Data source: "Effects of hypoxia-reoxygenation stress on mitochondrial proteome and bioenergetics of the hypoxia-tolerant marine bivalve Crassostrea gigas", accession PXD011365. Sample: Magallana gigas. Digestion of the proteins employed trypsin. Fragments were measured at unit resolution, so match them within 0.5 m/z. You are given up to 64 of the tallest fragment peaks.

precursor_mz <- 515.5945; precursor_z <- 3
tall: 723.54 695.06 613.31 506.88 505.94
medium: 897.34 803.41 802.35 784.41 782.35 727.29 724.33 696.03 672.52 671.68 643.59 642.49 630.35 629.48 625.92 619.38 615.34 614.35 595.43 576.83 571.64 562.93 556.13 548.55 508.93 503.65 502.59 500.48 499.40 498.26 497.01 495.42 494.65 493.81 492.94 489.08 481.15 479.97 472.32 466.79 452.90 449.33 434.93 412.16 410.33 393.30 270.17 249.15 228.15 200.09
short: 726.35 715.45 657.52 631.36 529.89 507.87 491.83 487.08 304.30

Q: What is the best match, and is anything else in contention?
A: VGMDRPYIGYFAR (99%)

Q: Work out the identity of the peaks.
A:
  228.15 y2-H2O
  270.17 b3-H2O
  393.30 y3
  410.33 b7++
  466.79 b8++
  495.42 b9++
  556.13 y4
  576.83 b10++
  613.31 y5
  614.35 y5 isotope
  629.48 y10++
  695.06 y11++
  723.54 y12++
  726.35 y6

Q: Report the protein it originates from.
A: NADH dehydrogenase [ubiquinone] 1 alpha subcomplex subunit 8 (A0A8W8N8P8), residues 120 to 132 (other genes whose proteins hold it: 1).

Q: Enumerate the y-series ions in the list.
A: y3, y4, y5, y6, y10, y11 and y12.

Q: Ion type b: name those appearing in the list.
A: b7, b8, b9 and b10.